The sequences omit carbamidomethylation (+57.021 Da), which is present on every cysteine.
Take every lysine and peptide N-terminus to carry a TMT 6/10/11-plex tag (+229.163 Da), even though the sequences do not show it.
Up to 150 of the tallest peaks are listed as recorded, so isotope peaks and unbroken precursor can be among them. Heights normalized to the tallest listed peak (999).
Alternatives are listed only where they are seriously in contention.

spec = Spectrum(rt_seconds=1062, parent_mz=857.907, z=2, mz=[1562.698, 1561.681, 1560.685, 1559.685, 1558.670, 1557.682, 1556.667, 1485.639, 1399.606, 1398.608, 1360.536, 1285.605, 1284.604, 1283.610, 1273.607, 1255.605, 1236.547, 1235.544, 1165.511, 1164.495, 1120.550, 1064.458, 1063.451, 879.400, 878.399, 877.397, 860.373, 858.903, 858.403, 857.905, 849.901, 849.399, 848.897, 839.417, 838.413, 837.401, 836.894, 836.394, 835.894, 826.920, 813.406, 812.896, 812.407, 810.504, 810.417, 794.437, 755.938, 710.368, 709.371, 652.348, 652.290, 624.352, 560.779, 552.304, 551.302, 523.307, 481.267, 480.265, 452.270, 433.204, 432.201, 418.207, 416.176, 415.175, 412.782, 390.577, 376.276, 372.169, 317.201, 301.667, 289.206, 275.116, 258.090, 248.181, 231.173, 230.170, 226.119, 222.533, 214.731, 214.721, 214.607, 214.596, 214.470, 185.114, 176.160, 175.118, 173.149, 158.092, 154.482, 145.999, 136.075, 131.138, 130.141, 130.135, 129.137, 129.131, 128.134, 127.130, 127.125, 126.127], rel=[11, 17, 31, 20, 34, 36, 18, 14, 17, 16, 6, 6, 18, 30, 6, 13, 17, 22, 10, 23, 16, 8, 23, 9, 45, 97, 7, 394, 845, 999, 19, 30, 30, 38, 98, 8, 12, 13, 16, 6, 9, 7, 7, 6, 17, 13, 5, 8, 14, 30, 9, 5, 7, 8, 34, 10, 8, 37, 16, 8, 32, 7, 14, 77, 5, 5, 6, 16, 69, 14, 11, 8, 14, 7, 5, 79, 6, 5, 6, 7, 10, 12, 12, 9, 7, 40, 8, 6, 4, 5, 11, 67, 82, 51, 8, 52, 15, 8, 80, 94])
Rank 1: SYATGEPQGYPCR
Reliability: 99%
Theoretical neutral mass: 1713.7984 Da; Bond coverage: 10 of 12; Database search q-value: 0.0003; Observed mass: 1713.799 Da; Stretches of unproven order: P7-Q8, P11-C12
Peak labels: reporter = 126.127 | reporter = 127.125 | reporter = 127.130 | reporter = 128.134 | reporter = 129.131 | reporter = 129.137 | reporter = 130.135 | reporter = 130.141 | reporter = 131.138 | imm. Y = 136.075 | y1-NH3 = 158.092 | y1 = 175.118 | internal PQ = 226.119 | tag ion = 230.170 | tag ion M+1 = 231.173 | internal PC = 258.090 | a1 = 289.206 | b1 = 317.201 | y3-NH3 = 415.175 | y3-NH3 M+1 = 416.176 | y3 = 432.201 | y3 M+1 = 433.204 | a2 = 452.270 | b2 = 480.265 | b2 M+1 = 481.267 | a3 = 523.307 | b3 = 551.302 | b3 M+1 = 552.304 | a4 = 624.352 | y5 = 652.290 | b4 = 652.348 | b5 = 709.371 | b5 M+1 = 710.368 | a6 = 810.417 | b6 = 838.413 | b6 M+1 = 839.417 | p-H2O^2+ = 848.897 | p-H2O^2+ M+1 = 849.399 | p-H2O^2+ M+2 = 849.901 | p^2+ = 857.905 | p^2+ M+1 = 858.403 | p^2+ M+2 = 858.903 | y7-NH3 = 860.373 | y7 = 877.397 | y7 M+1 = 878.399 | y7 M+2 = 879.400 | y9 = 1063.451 | y9 M+1 = 1064.458 | b9 = 1120.550 | y11 = 1235.544 | y11 M+1 = 1236.547 | a10 = 1255.605 | b10 = 1283.610 | b10 M+1 = 1284.604 | b10 M+2 = 1285.605 | y12 = 1398.608 | y12 M+1 = 1399.606

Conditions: Source organism: Oceanidesulfovibrio marinus. Proteolytic enzyme: trypsin. Instrument and fragmentation method: Q Exactive Plus, HCD.